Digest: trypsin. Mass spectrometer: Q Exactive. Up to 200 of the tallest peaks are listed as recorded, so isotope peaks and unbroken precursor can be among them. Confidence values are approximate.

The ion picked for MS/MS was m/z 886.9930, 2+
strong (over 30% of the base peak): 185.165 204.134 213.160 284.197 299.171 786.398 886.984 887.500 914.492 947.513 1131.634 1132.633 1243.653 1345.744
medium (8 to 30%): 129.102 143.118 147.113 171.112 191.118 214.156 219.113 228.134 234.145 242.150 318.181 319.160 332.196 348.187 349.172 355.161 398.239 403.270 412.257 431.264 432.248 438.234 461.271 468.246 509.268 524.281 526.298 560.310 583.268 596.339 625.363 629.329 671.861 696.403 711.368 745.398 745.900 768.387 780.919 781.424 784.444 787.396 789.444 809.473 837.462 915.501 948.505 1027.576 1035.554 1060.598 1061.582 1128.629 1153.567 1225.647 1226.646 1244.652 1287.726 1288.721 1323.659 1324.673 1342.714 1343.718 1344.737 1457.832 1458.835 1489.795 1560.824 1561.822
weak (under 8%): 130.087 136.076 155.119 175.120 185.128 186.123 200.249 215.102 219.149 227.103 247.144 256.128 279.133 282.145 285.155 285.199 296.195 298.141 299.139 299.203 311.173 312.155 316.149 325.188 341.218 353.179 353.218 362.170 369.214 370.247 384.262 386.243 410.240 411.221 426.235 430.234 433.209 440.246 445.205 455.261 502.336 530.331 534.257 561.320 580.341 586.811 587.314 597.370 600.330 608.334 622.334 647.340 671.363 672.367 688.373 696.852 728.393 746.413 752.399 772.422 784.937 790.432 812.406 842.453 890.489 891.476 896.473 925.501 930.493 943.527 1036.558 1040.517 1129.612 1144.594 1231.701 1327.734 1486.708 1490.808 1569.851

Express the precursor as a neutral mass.
Subtract 1.00728 from the m/z and multiply the result by 2: 1771.971 Da.

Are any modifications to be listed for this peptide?
No modifications to list.

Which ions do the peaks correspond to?
147.11 [y1]; 204.13 [y2]; 319.16 [y3]; 432.25 [y4]; 560.31 [y5]; 786.40 [y7]; 914.49 [y8]; 1027.58 [y9]; 1128.63 [y10]; 1243.65 [y11]; 622.33 [y11 2+]; 1342.71 [y12]; 671.86 [y12 2+]; 1489.80 [y13]; 745.40 [y13 2+]; 1560.82 [y14]; 780.92 [y14 2+]; 837.46 [y15 2+]; 213.16 [b2]; 284.20 [b3]; 431.26 [b4]; 530.33 [b5]; 746.41 [b7]; 671.36 [b12 2+]; 1569.85 [b14]; 129.10 [y1-H2O]; 130.09 [y1-NH3]; 186.12 [y2-H2O]; 768.39 [y7-H2O]; 896.47 [y8-H2O]; 1225.65 [y11-H2O]; 728.39 [b7-H2O]; 185.17 [a2]; 403.27 [a4]; 502.34 [a5]; 185.13 [internal LA]; 191.12 [internal AF-CO]; 214.16 [internal QI-CO]; 215.10 [internal VD]; 219.11 [internal AF]; 219.15 [internal FV-CO]; 227.10 [internal PE]; 242.15 [internal QI]; 247.14 [internal FV]; 298.14 [internal VDT-H2O]; 316.15 [internal VDT]; 318.18 [internal AFV]; 332.20 [internal LAF]; 355.16 [internal PEQ]; 362.17 [internal FVD]; 433.21 [internal AFVD]; 468.25 [internal PEQI]; 583.27 [internal PEQID]; 285.20 [b3 iso1]; 672.37 [y12 2+ iso1]; 745.90 [y13 2+ iso1]; 781.42 [y14 2+ iso1]; 787.40 [y7 iso1]; 915.50 [y8 iso1]; 1226.65 [y11-H2O iso1]; 1244.65 [y11 iso1]; 1343.72 [y12 iso1]; 1490.81 [y13 iso1]; 1561.82 [y14 iso1]

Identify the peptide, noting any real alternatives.
VLAFVDTIKPEQIDGK
ID confidence: 0.99

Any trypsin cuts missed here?
Zero missed sites.

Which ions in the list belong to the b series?
b2, b3, b4, b5, b7, b12 and b14.